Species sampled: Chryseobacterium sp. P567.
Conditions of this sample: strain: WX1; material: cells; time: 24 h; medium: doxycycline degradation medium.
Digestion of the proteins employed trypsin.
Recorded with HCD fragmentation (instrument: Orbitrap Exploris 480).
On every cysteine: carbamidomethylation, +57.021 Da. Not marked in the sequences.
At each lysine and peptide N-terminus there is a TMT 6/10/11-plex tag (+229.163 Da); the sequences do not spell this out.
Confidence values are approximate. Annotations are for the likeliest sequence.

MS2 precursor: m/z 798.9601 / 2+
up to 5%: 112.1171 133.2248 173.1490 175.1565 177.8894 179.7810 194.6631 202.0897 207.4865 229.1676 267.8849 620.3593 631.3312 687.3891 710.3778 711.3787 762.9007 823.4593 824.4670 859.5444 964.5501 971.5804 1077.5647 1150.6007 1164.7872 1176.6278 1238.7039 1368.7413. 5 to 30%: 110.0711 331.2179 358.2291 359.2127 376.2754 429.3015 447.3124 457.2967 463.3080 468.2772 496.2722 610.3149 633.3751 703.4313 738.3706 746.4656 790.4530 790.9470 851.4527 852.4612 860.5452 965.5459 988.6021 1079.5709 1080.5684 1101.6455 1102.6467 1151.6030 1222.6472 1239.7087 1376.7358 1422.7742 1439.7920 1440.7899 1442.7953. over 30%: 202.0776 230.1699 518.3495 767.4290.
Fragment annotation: 376.2754: y1, 447.3124: y2, 518.3495: y3, 633.3751: y4, 746.4656: y5, 859.5444: y6, 1101.6455: y8, 1238.7039: y9, 359.2127: b1, 496.2722: b2, 610.3149: b3, 738.3706: b4, 851.4527: b5, 964.5501: b6, 1079.5709: b7, 1150.6007: b8, 429.3015: y2-18, 331.2179: a1, 468.2772: a2, 710.3778: a4, 823.4593: a5, 790.4530: precursor-17(2+), 110.0711: Imm-H, 230.1699: whole tag
Call: EHNQILDAAK (99%)
Mods: only the fixed ones
Molecular formula: C64[13C]8H119N17[15N]2O21
Precursor error: +1.2 ppm
Matched intensity: 40%
Cleavages seen: 9 of 9
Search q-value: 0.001
Measured neutral mass: 1595.906 Da
Order not fixed by the main ion series: none